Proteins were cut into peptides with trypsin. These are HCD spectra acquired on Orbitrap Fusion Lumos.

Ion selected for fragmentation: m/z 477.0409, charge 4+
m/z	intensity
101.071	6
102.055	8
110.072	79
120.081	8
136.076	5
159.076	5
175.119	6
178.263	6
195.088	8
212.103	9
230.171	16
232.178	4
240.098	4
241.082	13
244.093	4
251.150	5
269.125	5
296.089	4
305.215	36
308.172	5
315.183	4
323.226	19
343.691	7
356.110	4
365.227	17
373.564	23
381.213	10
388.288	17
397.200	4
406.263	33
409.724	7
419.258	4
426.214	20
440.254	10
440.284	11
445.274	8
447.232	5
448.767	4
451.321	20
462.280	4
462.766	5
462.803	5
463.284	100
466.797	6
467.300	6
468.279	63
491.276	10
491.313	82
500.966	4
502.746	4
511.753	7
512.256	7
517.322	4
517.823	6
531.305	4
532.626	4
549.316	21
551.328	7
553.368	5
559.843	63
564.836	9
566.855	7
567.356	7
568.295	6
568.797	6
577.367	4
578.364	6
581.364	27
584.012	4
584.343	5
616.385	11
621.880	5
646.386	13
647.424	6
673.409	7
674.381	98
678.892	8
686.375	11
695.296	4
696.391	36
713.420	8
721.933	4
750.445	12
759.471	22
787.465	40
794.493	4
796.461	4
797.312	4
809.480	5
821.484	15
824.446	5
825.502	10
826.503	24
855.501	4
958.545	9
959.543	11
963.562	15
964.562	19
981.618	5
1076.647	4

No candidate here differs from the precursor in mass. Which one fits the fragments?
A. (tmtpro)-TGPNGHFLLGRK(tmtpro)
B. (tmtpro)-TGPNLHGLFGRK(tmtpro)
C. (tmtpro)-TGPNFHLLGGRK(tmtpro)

It's B: (tmtpro)-TGPNLHGLFGRK(tmtpro). Per candidate, the matched b and y ions number 8 for A, 16 for B and 8 for C.

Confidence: confident
Peak annotations: b2 = 463.284, b4 = 674.381, y6^2+ = 491.313, imm. H = 110.072, y7^2+ = 559.843, b5 = 787.465, intact tag = 305.215, b1 = 406.263, y7^3+ = 373.564, a5 = 759.471, y1 = 451.321, a4 = 646.386, y11^2+ = 750.445, y8^2+ = 616.385, b7^2+ = 491.276, internal-PN = 212.103, internal-HG = 195.088, imm. F = 120.081, y10-NH3^2+ = 713.420, b2-H2O = 445.274, y9^2+ = 673.409, y7-NH3^2+ = 551.328, y5^2+ = 462.803, internal-GPN = 269.125, y6 = 981.618, internal-LHG = 308.172, internal-LH = 251.150, b6^2+ = 462.766, y10^2+ = 721.933, y4-NH3 = 794.493